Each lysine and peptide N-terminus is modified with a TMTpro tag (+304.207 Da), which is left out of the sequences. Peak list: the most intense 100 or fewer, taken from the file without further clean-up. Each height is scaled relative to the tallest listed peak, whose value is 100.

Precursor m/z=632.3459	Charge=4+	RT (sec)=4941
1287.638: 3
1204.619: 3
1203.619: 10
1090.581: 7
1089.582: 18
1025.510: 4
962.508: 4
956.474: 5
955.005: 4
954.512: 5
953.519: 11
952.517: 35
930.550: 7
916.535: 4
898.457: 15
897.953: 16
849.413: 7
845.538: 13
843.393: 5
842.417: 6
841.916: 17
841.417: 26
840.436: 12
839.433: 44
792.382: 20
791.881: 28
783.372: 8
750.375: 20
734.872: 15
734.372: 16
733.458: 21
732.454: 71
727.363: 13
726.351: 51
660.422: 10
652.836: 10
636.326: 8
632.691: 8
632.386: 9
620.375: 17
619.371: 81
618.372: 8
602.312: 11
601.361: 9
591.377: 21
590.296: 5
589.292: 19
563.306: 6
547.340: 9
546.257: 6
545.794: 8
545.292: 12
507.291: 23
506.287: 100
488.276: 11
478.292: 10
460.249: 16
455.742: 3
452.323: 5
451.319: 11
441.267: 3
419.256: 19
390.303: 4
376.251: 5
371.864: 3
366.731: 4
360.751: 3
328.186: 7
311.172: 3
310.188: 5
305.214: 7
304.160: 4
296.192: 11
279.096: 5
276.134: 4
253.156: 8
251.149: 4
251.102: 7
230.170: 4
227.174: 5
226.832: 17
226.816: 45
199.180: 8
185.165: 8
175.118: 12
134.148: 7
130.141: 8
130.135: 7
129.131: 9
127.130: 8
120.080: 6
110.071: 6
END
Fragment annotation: [(175.12, "y1"), (304.16, "y2"), (460.25, "y4"), (589.29, "y5"), (726.35, "y6"), (839.43, "y7"), (952.52, "y8"), (1089.58, "y9"), (545.29, "y9^2"), (1203.62, "y10"), (602.31, "y10^2"), (652.84, "y11^2"), (734.37, "y12^2"), (791.88, "y13^2"), (841.42, "y14^2"), (897.95, "y15^2"), (419.26, "b1"), (506.29, "b2"), (619.37, "b3"), (732.45, "b4"), (845.54, "b5"), (1287.64, "y11-NH3"), (783.37, "y13-NH3^2"), (488.28, "b2-H2O"), (601.36, "b3-H2O"), (478.29, "a2"), (591.38, "a3"), (199.18, "IL-CO internal"), (227.17, "IL internal"), (251.10, "DY-CO internal"), (251.15, "HL internal"), (279.10, "DY internal"), (328.19, "LVD internal"), (441.27, "LLVD internal"), (110.07, "imm H"), (305.21, "whole tag"), (127.13, "reporter ion"), (129.13, "reporter ion"), (130.14, "reporter ion"), (130.14, "reporter ion"), (134.15, "reporter ion"), (507.29, "b2 13C"), (545.79, "y9^2 13C"), (590.30, "y5 13C"), (620.38, "b3 13C"), (733.46, "b4 13C"), (734.87, "y12^2 13C"), (792.38, "y13^2 13C"), (840.44, "y7 13C"), (841.92, "y14^2 13C"), (842.42, "y14^2 13C2"), (898.46, "y15^2 13C"), (953.52, "y8 13C"), (1090.58, "y9 13C"), (1204.62, "y10 13C")]
Sequence: NSILLVDYTNHLIHEGVER, very high
Modified residues: only the fixed ones; Theoretical neutral mass: 2525.3563 Da; Bond coverage: 17 of 18; Protein's organism: Bdellovibrio bacteriovorus; Neutral mass: 2525.354 Da

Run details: Taxonomy: Bdellovibrio bacteriovorus HD100. Sample conditions: strain: HD100 and K-12 MG1655; material: cell pellet; genotype: wild type; medium: Ca/HEPES buffer. Proteins were cut into peptides with trypsin. The spectra were recorded on Orbitrap Fusion Lumos.